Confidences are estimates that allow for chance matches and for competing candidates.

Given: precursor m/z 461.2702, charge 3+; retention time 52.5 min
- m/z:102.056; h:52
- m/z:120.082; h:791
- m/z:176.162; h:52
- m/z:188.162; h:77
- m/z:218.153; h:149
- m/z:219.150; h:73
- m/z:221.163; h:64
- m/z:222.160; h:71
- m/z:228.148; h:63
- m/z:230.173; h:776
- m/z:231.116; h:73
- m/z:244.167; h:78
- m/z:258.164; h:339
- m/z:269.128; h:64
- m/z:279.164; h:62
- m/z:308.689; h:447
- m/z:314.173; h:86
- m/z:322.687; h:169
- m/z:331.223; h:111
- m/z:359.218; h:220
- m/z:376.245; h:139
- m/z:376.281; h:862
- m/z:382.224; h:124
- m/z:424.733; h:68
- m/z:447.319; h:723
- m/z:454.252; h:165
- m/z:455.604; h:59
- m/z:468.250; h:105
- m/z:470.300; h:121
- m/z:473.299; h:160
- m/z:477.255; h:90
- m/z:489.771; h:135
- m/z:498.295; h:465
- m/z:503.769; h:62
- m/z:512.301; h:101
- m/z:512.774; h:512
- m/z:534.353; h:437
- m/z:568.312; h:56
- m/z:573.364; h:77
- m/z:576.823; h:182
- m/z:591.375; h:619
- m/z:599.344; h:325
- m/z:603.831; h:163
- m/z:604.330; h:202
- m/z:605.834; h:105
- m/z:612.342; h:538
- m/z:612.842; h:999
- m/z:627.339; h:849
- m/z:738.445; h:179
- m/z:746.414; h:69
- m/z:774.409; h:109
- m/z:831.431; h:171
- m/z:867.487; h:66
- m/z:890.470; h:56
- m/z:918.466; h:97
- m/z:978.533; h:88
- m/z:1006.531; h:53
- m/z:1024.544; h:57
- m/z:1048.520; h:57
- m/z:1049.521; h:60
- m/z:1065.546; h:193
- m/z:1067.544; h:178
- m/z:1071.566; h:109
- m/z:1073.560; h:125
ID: (tmt)-EREFGSAK(tmt)
Probability: 0.99
Mods: a TMT 6/10/11-plex tag on the N-terminus and a TMT 6/10/11-plex tag on K8
Formula: C55[13C]8H102N14[15N]2O18
Precursor error: +8.7 ppm
Intensity explained: 55%
Source protein: GreA/GreB family elongation factor (Dhaf_4883, B8G0E1)
Protein positions: 22-29
Neutral mass: 1380.789 Da
Stretches of unproven order: none
Fragment matches:
immonium E	102.056
immonium F	120.082
tag ion	230.173
b2++	258.164
b3-NH3++	314.173
b3++	322.687
a1	331.223
b1	359.218
y1	376.281
b5++	424.733
y2	447.319
b6++	468.250
b2-NH3	498.295
b7++	503.769
y7++	512.301
y3	534.353
y4-H2O	573.364
y4	591.375
b3-NH3	627.339
y5	738.445
b4-NH3	774.409
b5-NH3	831.431
y6	867.487
b6-NH3	918.466
a7	978.533
b7	1006.531

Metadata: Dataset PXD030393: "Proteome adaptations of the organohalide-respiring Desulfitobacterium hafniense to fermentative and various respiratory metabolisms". The sample was prepared from Desulfitobacterium hafniense DCB-2. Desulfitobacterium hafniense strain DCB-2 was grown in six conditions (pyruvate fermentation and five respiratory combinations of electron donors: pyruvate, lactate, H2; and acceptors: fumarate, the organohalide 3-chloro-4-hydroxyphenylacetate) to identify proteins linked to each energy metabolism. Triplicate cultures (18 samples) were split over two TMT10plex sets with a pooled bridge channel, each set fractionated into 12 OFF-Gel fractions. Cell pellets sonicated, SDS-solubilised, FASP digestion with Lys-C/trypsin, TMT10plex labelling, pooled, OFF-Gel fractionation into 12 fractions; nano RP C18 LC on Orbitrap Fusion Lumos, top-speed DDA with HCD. The sample: strain: DCB-2; material: cells; extract: OFF-Gel peptide fraction; fraction: 07. Proteins were cut into peptides with trypsin. MS instrument: Orbitrap Fusion Lumos | fragmentation: HCD.